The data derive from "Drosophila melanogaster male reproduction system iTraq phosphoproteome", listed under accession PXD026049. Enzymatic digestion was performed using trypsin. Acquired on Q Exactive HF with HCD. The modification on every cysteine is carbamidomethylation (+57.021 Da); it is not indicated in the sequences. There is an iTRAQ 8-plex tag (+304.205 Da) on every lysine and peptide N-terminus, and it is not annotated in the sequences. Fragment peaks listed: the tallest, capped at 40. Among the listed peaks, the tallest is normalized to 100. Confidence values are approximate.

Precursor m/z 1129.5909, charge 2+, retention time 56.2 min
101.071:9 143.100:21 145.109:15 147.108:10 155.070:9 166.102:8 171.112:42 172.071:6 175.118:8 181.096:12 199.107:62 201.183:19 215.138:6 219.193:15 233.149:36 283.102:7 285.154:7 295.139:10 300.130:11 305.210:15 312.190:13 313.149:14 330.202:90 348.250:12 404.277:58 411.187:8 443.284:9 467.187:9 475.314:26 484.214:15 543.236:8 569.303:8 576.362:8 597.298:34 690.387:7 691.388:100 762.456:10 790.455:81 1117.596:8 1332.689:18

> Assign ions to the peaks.
233.149  y2
330.202  y3
443.284  y4
404.277  b1
475.314  b2
576.362  b3
691.388  b4
790.455  b5
1117.596  b8
1332.689  b10
215.138  y2-H2O
312.190  y3-H2O
171.112  internal-PT-CO
172.071  internal-GN
181.096  internal-PT-H2O
199.107  internal-PT
285.154  internal-GNL
295.139  internal-TNP-H2O
300.130  internal-QGN
313.149  internal-TNP
484.214  internal-PSQGN
543.236  internal-PTETN
597.298  internal-PSQGNL
101.071  imm Q
305.210  whole tag

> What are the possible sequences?
1. VATDVPTETNPSQGNLPTL, probability 99%

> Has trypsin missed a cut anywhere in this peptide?
None were missed.

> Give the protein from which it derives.
Accessory gland-specific peptide 26Aa (Acp26Aa, P10333), residues 246 to 264.